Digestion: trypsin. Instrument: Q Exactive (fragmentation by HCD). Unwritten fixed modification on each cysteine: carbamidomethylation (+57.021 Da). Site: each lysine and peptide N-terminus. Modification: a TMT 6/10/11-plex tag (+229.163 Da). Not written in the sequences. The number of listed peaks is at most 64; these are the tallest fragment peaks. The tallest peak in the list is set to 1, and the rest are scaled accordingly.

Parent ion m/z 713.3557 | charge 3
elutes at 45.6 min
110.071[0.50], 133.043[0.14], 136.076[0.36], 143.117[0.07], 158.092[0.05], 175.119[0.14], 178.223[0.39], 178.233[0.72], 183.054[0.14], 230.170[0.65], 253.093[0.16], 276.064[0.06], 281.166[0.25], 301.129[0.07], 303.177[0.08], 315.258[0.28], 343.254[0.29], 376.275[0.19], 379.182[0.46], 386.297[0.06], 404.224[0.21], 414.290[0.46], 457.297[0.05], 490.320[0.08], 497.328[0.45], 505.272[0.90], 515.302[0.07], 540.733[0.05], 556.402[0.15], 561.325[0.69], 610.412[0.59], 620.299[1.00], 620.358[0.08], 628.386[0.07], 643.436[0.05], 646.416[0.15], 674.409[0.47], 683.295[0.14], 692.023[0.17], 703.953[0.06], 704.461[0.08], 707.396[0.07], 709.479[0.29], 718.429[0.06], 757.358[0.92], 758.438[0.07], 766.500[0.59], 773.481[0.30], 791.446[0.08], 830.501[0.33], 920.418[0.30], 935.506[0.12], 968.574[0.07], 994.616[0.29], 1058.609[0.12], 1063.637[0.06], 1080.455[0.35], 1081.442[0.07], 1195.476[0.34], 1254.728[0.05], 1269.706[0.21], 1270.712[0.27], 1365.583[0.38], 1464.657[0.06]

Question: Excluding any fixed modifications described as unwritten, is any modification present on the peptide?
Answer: Reportable modification: yes; oxidation on M3.

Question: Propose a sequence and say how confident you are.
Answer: LAM(+15.99)IVGIDCYHDTTAGR, very strong

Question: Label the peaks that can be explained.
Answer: 110.071 is Imm-H | 133.043 is Imm-C(cam) | 136.076 is Imm-Y | 158.092 is y1-NH3 | 175.119 is y1 | 230.170 is intact tag | 253.093 is int HD | 276.064 is int DC | 301.129 is int YH | 303.177 is y3 | 315.258 is a1 | 343.254 is b1 | 379.182 is y7^2 | 386.297 is a2 | 404.224 is y4 | 414.290 is b2 | 497.328 is b3-CH4SO | 505.272 is y5 | 540.733 is y9^2 | 561.325 is b3 | 610.412 is b4-CH4SO | 620.299 is y6 | 646.416 is a4 | 674.409 is b4 | 683.295 is y12^2 | 692.023 is precursor-CH4SO^3 | 709.479 is b5-CH4SO | 757.358 is y7 | 766.500 is b6-CH4SO | 773.481 is b5 | 830.501 is b6 | 920.418 is y8 | 994.616 is b8-CH4SO | 1058.609 is b8 | 1080.455 is y9 | 1195.476 is y10 | 1365.583 is y12 | 1464.657 is y13

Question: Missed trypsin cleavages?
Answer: No site was missed.

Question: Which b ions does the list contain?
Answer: b1, b2, b3, b4, b5, b6 and b8.